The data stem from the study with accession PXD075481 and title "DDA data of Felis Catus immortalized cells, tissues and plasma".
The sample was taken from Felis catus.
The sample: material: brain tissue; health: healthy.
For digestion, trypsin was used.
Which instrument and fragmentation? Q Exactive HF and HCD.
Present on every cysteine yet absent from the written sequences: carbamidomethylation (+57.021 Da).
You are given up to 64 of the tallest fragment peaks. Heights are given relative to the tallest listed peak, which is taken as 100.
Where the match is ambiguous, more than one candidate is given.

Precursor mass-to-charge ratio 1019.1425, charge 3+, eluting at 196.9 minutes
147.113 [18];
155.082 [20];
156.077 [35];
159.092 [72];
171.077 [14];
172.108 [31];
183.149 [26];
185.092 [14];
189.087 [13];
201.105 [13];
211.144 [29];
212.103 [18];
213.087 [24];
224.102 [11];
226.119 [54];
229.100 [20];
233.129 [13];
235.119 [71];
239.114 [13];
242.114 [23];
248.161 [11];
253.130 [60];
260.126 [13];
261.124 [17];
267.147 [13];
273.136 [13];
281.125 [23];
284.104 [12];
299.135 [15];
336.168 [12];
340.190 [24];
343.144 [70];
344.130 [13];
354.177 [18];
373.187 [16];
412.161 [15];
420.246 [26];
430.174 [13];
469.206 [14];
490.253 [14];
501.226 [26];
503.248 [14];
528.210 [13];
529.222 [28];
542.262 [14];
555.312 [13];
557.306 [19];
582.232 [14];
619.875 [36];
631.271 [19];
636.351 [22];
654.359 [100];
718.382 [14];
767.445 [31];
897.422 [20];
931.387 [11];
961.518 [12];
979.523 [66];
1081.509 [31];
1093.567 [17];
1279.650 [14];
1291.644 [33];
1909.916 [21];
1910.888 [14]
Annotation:
ion	m/z
y1	147.11
y2	248.16
y4	420.25
y5	557.31
y6	654.36
y7	767.45
y9	979.52
y10	1093.57
y11	1279.65
y16	1909.92
b2	189.09
y6-H2O	636.35
y9-H2O	961.52
b2-H2O	171.08
b6-H2O	469.21
GPG internal	212.10
SGP-H2O internal	224.10
SGP internal	242.11
SGPG internal	299.14
PHT internal	336.17
PMN internal	343.14
PQF internal	373.19
EWN-H2O internal	412.16
EWN internal	430.17
PMNW internal	529.22
PQFEE internal	631.27
imm. W	159.09
Candidates, best first:
#1 STSGPGMPMNWPQFEEWNPDLPHTATK (90%)
Modified residues: none | Calculated mass: 3054.3640 Da | Precursor error: +13.6 ppm | Explained intensity: 46% | Backbone bonds with an ion: 11 of 26 | Taxon: Felis catus | Residues the ladder does not order: S1-T2, S3-W11, P12-E16, P19-D20, T24-A25